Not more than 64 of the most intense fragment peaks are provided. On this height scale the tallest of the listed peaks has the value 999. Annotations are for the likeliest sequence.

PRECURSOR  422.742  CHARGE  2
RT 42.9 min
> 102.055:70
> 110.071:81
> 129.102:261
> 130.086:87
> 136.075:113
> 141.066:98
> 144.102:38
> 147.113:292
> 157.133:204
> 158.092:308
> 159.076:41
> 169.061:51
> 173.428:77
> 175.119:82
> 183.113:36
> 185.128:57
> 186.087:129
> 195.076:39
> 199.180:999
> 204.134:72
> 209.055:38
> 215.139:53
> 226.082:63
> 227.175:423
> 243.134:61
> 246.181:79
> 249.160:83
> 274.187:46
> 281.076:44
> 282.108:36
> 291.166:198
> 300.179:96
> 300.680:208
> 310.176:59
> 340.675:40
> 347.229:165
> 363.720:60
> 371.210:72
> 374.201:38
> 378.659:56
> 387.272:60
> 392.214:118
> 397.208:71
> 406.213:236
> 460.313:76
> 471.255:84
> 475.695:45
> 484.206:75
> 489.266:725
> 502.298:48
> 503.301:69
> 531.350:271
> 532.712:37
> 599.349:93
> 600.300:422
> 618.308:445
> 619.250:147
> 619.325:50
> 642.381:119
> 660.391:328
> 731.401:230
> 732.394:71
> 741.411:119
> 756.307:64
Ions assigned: 147.113 y1, 204.134 y2, 291.166 y3, 392.214 y4, 489.266 y5, 618.308 y6, 227.175 b2, 129.102 y1-H2O, 130.086 y1-NH3, 374.201 y4-H2O, 471.255 y5-H2O, 600.300 y6-H2O, 199.180 a2, 215.139 int LE-CO, 243.134 int LE, 102.055 imm E
Candidate peptides: {"LLEPTSGK": "high, 99%"}
PTMs: none
Molecular formula: C37H65N9O13
Calculated mass: 843.4702 Da
Backbone bonds with an ion: 6 of 7
Protein match: ABC transporter, ATP-binding protein (CLOSTASPAR_00505, C0CU56)
Location: 59-66
Protein's organism: [Clostridium] asparagiforme
Precursor neutral mass: 843.469 Da
Looks chimeric with: NAEALTVK, 2+, precursor 423.24. Ions: 186.087 b2, 246.181 y2, 347.229 y3, 460.313 y4, 531.350 y5, 660.391 y6

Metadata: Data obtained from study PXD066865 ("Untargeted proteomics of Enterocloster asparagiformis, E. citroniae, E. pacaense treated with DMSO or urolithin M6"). Sample conditions: material: cell lysate; treatment: vehicle (DMSO); time: 4 h. Enzymatic digestion was performed using trypsin. Measured on Orbitrap Fusion.